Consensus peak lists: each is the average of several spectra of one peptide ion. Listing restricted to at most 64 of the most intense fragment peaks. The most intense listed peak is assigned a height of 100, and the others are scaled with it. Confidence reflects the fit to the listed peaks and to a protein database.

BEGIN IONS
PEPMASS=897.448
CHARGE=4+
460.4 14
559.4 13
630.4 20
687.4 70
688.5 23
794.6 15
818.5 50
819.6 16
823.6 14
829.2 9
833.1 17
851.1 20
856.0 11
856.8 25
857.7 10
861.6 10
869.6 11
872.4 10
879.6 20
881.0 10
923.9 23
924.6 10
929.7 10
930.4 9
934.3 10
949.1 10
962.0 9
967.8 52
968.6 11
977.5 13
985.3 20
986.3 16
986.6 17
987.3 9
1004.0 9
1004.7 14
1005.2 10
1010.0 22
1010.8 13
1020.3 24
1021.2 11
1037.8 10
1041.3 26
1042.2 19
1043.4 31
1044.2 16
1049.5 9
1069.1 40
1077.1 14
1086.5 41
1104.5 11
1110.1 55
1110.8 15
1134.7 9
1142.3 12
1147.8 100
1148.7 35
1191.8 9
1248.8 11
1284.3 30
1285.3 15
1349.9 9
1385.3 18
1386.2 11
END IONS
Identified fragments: 460.4 [y4]; 559.4 [y5 +V]; 630.4 [y6 +A]; 687.4 [y7 +G]; 818.5 [y8 +M]; 881.0 [y26^3+]; 985.3 [b18^2+]; 1077.1 [b20^2+ +IA]; 1248.8 [b23^2+ +NND]; 1284.3 [b24^2+ +A]; 1349.9 [b25^2+ +M]; 1385.3 [b26^2+ +A]; 967.8 [b27^3+ +M]; 1043.4 [b30^3+ +GAV]; 1086.5 [b31^3+ +E]; 1110.1 [b32^3+ +A]; 1147.8 [b33^3+ +L]; 930.4 [b8-NH3]; 688.5 [y7 13C]; 819.6 [y8 13C]
Interpretation: DKMDAWLSGPNANKIEVVIANNDAMAMGAVEALK
Chance of being right: 0.99
Other contenders: none in contention
Mods: none
Elemental formula: C154H252N42O50S3
Backbone bonds with an ion: 14 of 33
Protein match: D-galactose/methyl-galactoside binding periplasmic protein MglB (mglB, P0AEE5)
Position in protein: 213-246
Species: Escherichia coli
Stretches of unproven order: D1-S8, G9-V18, I19-A20, N21-D23

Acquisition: Origin (species): Escherichia coli. Note that fragmentation was by CID. Fragment m/z values are accurate only to about 0.5.